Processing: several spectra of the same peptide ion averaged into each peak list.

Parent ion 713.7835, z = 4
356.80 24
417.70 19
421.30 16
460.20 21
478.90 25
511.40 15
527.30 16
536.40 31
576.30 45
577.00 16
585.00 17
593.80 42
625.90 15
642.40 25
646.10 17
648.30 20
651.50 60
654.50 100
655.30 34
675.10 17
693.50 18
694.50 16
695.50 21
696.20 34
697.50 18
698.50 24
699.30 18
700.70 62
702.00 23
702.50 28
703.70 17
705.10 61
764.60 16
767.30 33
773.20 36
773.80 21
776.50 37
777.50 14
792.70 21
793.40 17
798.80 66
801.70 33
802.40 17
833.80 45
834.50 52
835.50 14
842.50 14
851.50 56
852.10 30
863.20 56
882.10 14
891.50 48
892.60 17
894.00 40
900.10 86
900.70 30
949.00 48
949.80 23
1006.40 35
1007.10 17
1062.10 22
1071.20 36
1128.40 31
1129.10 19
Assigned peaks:
  356.80 b6^2
  421.30 b7^2
  460.20 b4
  478.90 b8^2
  511.40 y4
  536.40 b9^2
  593.80 b10^2
  625.90 y11^2
  648.30 y5
  651.50 b11^2
  654.50 y12^2
  773.20 b13^2
  776.50 y14^2
  801.70 b14^2
  833.80 y15^2
  834.50 y7
  835.50 y7 13C
  842.50 b15-H2O^2
  851.50 b15^2
  863.20 y23^3
  891.50 y16^2
  949.00 y17^2
  1006.40 y18^2
  1071.20 y19^2 or b9
  1128.40 y20^2
Peptide: HQGHHDEDDDDEDGVSTEGEHQAHR
Confidence: 99%
Monoisotopic mass: 2851.1050 Da; Bonds covered: 15 of 24; Order taken from the database: H1-Q2, G3-H4, E12-D13, S16-E18, G19-E20, Q22-R25

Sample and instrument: Sample source (organism): Rattus norvegicus. These are CID spectra. Fragment masses are of low resolution, good to about 0.5 m/z.